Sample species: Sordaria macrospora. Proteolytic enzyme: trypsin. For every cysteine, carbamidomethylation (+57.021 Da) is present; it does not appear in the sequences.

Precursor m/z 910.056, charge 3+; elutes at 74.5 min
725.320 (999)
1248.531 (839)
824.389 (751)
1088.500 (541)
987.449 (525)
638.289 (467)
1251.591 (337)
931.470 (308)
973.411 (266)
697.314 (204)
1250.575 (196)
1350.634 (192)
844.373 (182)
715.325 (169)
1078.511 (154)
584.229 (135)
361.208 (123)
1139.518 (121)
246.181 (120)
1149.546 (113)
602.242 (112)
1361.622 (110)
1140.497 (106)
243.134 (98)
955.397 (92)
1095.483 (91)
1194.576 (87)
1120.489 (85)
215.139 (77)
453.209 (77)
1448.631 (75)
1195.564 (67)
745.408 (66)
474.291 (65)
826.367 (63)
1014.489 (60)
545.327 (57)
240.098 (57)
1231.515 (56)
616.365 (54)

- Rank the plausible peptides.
  ESEQQLEEFCSICTYVSGQYDR (high)

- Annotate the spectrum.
  453.21 = y3 | 584.23 = b5-H2O | 602.24 = b5 | 638.29 = y5 | 697.31 = b6-H2O | 715.33 = b6 | 725.32 = y6 | 824.39 = y7 | 844.37 = b7 | 955.40 = b8-H2O | 973.41 = b8 | 987.45 = y8 | 1088.50 = y9 | 1120.49 = b9 | 1231.52 = y10-NH3 | 1248.53 = y10 | 1361.62 = y11
Probable co-eluting peptide: LEEEGKDFFVGVQTAM[Oxidation]GEEAAIDVK (3+), giving 243.13 = b2 | 246.18 = y2 | 361.21 = y3 | 474.29 = y4 | 545.33 = y5 | 616.37 = y6 | 745.41 = y7 | 931.47 = y9 | 1078.51 = y10 | 1149.55 = y11 | 1251.59 = b11